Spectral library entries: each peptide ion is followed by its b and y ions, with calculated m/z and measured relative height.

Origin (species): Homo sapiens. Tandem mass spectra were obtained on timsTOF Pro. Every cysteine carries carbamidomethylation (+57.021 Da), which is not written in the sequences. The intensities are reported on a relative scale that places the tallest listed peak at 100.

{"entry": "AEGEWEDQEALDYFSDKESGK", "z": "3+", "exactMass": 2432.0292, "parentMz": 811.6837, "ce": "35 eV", "data": [[201.087,100,"b2+"],[530.751,70,"y9++"],[750.363,69,"y7+"],[375.685,61,"y7++"],[1116.982,54,"y19++"],[1023.950,39,"y17++"],[866.389,37,"y15++"],[702.273,36,"b6+"],[291.166,32,"y3+"],[663.331,29,"y6+"],[930.910,28,"y16++"],[588.264,5,"y10++"],[1115.458,5,"b19++"]]}

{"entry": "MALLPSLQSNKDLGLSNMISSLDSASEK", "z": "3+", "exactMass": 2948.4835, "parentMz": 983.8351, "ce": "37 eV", "data": [[316.169,100,"b3+"],[462.219,99,"y9++"],[791.437,77,"b15++"],[741.361,73,"y14++"],[636.284,56,"y6+"],[1261.126,53,"y24++"],[429.253,44,"b4+"],[1055.555,37,"b10+"],[521.257,29,"y5+"],[836.400,20,"y8+"],[923.432,10,"y9+"]]}

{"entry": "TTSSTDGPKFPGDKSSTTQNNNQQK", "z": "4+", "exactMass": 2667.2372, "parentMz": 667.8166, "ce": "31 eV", "data": [[517.273,100,"y4+"],[847.897,81,"b17++"],[710.341,59,"b14++"],[745.359,53,"y6+"],[873.417,45,"y7+"],[823.890,45,"y15++"],[875.411,31,"b9+"],[631.316,26,"y5+"],[1146.546,17,"y21++"]]}

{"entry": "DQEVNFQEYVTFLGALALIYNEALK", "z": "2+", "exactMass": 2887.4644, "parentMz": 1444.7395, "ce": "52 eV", "data": [[850.467,100,"y7+"],[331.234,80,"y3+"],[733.315,79,"b6+"],[1218.709,78,"y11+"],[1252.548,78,"b10+"],[1353.596,73,"b11+"],[1034.588,70,"y9+"],[737.383,68,"y6+"],[1153.480,57,"b9+"],[1147.672,56,"y10+"],[472.204,53,"b4+"],[963.551,51,"y8+"],[861.374,46,"b7+"],[1275.731,31,"y12+"],[1388.815,14,"y13+"],[586.247,12,"b5+"]]}

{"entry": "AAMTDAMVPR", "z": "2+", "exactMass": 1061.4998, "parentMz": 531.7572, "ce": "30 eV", "data": [[789.392,100,"y7+"],[375.170,93,"b4+"],[502.281,69,"y4+"],[573.318,65,"y5+"],[991.470,62,"y9+"],[920.433,55,"y8+"],[688.345,38,"y6+"]]}

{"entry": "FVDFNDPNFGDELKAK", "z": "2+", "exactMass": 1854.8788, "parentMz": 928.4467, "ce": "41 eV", "data": [[362.171,100,"b3+"],[247.144,90,"b2+"],[346.245,65,"y3+"],[1347.654,65,"y12+"],[509.239,61,"b4+"],[588.372,53,"y5+"],[738.309,43,"b6+"],[703.398,36,"y6+"],[459.329,35,"y4+"],[760.420,30,"y7+"],[1096.473,27,"b9+"],[1118.584,18,"y10+"],[1268.522,8,"b11+"]]}

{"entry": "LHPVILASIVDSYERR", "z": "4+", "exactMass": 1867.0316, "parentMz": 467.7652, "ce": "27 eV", "data": [[519.272,100,"y8++"],[348.203,95,"b3+"],[562.788,90,"y9++"],[462.730,89,"y7++"],[355.683,82,"y5++"],[251.150,74,"b2+"],[447.271,71,"b4+"],[560.355,39,"b5+"],[673.440,25,"b6+"]]}